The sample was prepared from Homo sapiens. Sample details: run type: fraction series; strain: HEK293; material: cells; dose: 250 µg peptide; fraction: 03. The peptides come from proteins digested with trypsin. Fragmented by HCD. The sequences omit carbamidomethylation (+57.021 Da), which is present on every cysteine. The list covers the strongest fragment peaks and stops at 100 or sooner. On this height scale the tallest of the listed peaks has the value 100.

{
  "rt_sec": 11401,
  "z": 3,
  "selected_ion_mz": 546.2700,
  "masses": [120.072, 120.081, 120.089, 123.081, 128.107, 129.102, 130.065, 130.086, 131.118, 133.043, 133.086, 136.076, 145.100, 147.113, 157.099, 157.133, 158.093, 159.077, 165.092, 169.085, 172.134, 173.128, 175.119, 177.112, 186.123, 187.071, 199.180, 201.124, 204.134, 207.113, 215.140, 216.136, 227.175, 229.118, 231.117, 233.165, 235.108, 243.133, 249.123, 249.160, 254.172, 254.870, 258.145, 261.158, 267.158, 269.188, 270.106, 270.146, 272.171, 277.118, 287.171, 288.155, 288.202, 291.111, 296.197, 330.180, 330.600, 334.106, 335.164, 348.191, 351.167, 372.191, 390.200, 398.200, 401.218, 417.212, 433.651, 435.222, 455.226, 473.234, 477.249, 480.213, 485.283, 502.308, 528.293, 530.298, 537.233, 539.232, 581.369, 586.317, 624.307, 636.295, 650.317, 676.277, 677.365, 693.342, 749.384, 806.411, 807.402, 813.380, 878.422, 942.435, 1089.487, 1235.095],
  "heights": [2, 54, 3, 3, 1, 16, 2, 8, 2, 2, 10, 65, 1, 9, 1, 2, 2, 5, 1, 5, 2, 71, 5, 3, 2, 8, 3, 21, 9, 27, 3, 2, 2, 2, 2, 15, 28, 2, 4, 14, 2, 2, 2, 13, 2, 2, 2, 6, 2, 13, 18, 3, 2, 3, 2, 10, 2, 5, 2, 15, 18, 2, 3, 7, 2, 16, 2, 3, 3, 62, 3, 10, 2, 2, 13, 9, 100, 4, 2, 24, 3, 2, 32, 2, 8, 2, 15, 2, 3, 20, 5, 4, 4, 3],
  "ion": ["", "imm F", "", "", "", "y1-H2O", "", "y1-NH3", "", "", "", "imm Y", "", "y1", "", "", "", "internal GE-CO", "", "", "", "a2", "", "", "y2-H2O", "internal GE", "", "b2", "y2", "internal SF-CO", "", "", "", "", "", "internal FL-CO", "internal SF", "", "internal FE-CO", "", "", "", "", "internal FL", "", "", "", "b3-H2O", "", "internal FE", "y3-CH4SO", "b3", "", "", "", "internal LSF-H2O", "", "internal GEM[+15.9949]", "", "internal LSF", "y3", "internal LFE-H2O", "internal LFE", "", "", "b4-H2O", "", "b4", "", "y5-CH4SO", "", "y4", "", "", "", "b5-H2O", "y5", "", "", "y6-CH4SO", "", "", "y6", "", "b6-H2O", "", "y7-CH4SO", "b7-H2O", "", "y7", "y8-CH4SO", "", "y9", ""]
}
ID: SLSFLFEYIGEM[+15.9949]GK (very likely)
Modified residues: oxidation on M12 | Share of listed intensity explained: 82%